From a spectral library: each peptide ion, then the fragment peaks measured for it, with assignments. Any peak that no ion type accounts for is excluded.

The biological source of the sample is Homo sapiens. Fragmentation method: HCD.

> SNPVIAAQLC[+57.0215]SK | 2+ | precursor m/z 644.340
101.0713 (13) "Imm-Q"; 129.1022 (29) "y1-H2O"; 130.0864 (7) "y1-NH3"; 147.1129 (25) "y1"; 169.1335 (77) "internal PV-CO"; 174.0876 (4) "a2"; 185.0554 (13) "b2-NH3"; 197.1285 (78) "internal PV";
202.0821 (51) "b2"; 234.1443 (6) "y2"; 271.1399 (7) "a3"; 282.1092 (4) "b3-NH3"; 299.1349 (26) "b3"; 310.2122 (17) "internal PVI"; 370.2086 (15) "a4"; 381.1789 (5) "b4-NH3";
381.2491 (10) "internal PVIA"; 394.1750 (22) "y3"; 398.2038 (25) "b4"; 507.2596 (17) "y4"; 543.8021 (34) "y10++"; 635.3172 (18) "y5"; 706.3527 (39) "y6"; 777.3914 (73) "y7";
890.4751 (100) "y8"; 989.5435 (22) "y9"; 1086.5999 (31) "y10"
Reliability: firm, 99%

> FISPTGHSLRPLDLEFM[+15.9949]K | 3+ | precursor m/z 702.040
120.0815 (52) "Imm-F"; 129.1029 (10) "y1-H2O"; 130.0867 (5) "y1-NH3"; 147.1133 (8) "y1"; 157.0978 (5) "internal SP-CO"; 173.1292 (3) "internal IS-CO"; 185.0929 (4) "internal SP"; 201.1238 (5) "internal IS";
230.1507 (4) "y2-CH4SO"; 233.1656 (100) "a2"; 261.1608 (36) "b2"; 294.1491 (10) "y2"; 348.1930 (11) "b3"; 377.2191 (6) "y3-CH4SO"; 441.2174 (9) "y3"; 480.2230 (3) "internal PTGHS";
586.3091 (25) "y15+++"; 615.3198 (38) "y16+++"; 619.3504 (6) "y5-CH4SO"; 650.8696 (3) "y11-CH4SO++"; 682.8655 (4) "y11++"; 683.3466 (12) "y5"; 719.3979 (4) "y12-CH4SO++"; 747.9109 (6) "y13-CH4SO++";
748.4146 (7) "y13-CH4SO++ isotope"; 751.4018 (6) "y12++"; 779.9075 (9) "y13++"; 830.4330 (10) "y14++"; 830.9323 (11) "y14++ isotope"; 832.4480 (3) "b15++"; 832.9481 (5) "b15++ isotope"; 846.9587 (27) "y15-CH4SO++";
869.9540 (3) "y15-H2O++"; 870.4547 (4) "y15-H2O++ isotope"; 870.9529 (5) "y15-H2O++ 2nd isotope"; 878.9594 (41) "y15++"; 890.4767 (58) "y16-CH4SO++"; 913.4641 (7) "y16-H2O++"; 922.4756 (71) "y16++"; 947.0208 (3) "y17-CH4SO++";
947.5151 (5) "y17-CH4SO++ isotope"; 979.0150 (4) "y17++"; 1008.5121 (3) "y8"; 1403.7416 (5) "b13-H2O"
Reliability: good, 90%